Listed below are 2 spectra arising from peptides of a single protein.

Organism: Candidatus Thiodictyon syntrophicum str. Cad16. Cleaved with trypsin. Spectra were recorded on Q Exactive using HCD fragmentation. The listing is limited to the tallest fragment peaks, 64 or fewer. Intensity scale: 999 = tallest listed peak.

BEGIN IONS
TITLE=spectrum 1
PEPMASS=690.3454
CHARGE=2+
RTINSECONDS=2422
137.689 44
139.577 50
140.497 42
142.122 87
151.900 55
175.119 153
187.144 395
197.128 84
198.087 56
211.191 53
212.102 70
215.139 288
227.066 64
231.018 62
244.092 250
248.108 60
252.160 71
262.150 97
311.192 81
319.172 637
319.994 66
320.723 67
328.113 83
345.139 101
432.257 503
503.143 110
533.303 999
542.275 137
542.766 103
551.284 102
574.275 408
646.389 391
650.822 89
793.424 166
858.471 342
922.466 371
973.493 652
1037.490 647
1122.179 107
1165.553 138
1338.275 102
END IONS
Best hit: LTQDEM(ox)ITLGSR
Estimated probability: 0.99
Ion assignments:
175.119 → y1
187.144 → a2
197.128 → b2-H2O
215.139 → b2
244.092 → int QD
262.150 → y2
319.172 → y3
345.139 → int TQD
432.257 → y4
533.303 → y5
574.275 → y10-H2O(2+)
646.389 → y6
793.424 → y7
858.471 → y8-CH4SO
922.466 → y8
973.493 → y9-CH4SO
1037.490 → y9
1165.553 → y10

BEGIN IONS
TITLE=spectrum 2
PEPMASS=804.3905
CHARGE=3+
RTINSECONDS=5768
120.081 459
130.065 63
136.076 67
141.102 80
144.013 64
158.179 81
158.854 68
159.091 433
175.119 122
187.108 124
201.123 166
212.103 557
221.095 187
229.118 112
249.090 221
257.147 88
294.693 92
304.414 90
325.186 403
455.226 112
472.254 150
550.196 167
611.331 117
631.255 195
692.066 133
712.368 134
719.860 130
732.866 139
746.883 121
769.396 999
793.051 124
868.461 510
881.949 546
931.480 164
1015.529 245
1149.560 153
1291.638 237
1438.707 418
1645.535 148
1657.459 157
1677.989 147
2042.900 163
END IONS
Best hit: M(ox)TWDVPNIFEFFVGTHGELR
Estimated probability: 0.99
Ion assignments:
120.081 → imm F
159.091 → imm W
175.119 → y1
212.103 → int PN
221.095 → a2
249.090 → b2
325.186 → int PNI
472.254 → int PNIF
550.196 → b4
611.331 → y5
631.255 → b5-H2O
712.368 → y6
719.860 → y12(2+)
769.396 → y7
868.461 → y8
881.949 → y15(2+)
931.480 → y16(2+)
1015.529 → y9
1291.638 → y11
1438.707 → y12

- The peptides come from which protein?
  Gas vesicle protein GvpFL (THSYN_18685, A0A2K8UB29).

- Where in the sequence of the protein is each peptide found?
  MTWDVPNIFEFFVGTHGELR (123-142), LTQDEMITLGSR (155-166).

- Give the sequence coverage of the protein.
  A total of 32 of 254 residues (13%).